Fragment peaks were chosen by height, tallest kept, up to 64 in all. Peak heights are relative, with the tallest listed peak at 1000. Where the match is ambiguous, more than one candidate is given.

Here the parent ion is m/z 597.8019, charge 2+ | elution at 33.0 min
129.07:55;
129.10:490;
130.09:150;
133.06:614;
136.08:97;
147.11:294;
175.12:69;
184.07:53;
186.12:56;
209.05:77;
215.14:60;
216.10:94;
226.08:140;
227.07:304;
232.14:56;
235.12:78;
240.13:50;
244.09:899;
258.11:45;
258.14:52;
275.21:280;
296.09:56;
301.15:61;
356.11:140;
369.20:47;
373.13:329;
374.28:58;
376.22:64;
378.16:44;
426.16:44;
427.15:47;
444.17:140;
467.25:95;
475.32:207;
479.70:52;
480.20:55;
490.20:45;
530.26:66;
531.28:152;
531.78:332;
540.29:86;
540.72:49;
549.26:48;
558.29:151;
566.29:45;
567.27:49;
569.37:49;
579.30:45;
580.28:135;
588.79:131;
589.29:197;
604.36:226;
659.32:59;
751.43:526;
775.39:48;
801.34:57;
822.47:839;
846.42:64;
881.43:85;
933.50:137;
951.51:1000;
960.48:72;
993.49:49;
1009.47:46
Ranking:
1) DQEAFETVKK: 0.99
Theoretical neutral mass: 1193.5928 Da; Backbone bonds with an ion: 9 of 9; From protein: Structural maintenance of chromosomes protein (Smc2, A0A9J7JAN7); Residues: 447-456; Observed mass: 1193.589 Da; Order not shown by the fragments: none
Marked peaks: 951.51 y8 | 244.09 b2 | 822.47 y7 | 751.43 y6 | 129.10 y1-H2O | 531.78 y9-NH3^2 | 373.13 b3 | 227.07 b2-NH3 | 147.11 y1 | 275.21 y2 | 604.36 y5 | 475.32 y4 | 589.29 p-NH3^2 | 531.28 y9-H2O^2 | 130.09 y1-NH3 | 226.08 b2-H2O | 356.11 b3-NH3 | 444.17 b4 | 933.50 y8-H2O | 467.25 y8-H2O^2 | 216.10 a2 | 540.29 y9^2 | 376.22 y6^2 | 374.28 y3 | 427.15 b4-NH3 | 258.11 internal QE | 378.16 internal FET | 426.16 b4-H2O

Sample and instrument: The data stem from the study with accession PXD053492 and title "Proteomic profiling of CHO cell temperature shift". Source species: Cricetulus griseus. Recorded for this sample: strain: CHO-K1 (monoclonal antibody producing); material: cells; medium: SFM-II; treatment: temperature shift to 31 °C. The protease used was trypsin. Precursors were fragmented using HCD; instrument: Orbitrap Eclipse.